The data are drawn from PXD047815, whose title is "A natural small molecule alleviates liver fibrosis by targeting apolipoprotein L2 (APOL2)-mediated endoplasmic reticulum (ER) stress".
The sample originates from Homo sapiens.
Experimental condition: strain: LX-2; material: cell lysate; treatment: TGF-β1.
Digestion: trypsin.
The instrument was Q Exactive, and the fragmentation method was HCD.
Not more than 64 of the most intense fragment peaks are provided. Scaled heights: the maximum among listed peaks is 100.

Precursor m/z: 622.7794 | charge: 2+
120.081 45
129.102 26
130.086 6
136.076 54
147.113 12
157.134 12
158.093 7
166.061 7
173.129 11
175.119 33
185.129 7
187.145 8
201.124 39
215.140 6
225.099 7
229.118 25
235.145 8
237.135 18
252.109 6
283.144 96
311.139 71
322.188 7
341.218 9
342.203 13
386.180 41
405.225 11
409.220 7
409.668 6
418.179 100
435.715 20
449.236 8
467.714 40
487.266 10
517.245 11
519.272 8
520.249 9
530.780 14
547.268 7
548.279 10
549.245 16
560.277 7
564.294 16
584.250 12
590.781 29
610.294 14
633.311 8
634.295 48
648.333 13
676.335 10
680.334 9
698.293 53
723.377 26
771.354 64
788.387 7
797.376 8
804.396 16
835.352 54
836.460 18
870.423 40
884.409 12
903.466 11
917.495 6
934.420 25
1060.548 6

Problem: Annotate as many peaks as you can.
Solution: 175.119 is y1; 322.188 is y2; 584.250 is y4; 698.293 is y5; 835.352 is y6; 418.179 is y6(2+); 934.420 is y7; 467.714 is y7(2+); 549.245 is y8(2+); 311.139 is b2; 547.268 is b4; 158.093 is y1-NH3; 405.225 is y3-CH4SO; 520.249 is y4-CH4SO; 634.295 is y5-CH4SO; 771.354 is y6-CH4SO; 386.180 is y6-CH4SO(2+); 409.668 is y6-NH3(2+); 870.423 is y7-CH4SO; 435.715 is y7-CH4SO(2+); 517.245 is y8-CH4SO(2+); 283.144 is a2; 519.272 is a4; 590.781 is p-CH4SO(2+); 237.135 is internal VH; 252.109 is internal HN; 120.081 is F immonium; 136.076 is Y immonium

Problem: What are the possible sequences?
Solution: FYVHNDM(ox)FR
Confidence: secure, 99%
Also possible: nothing close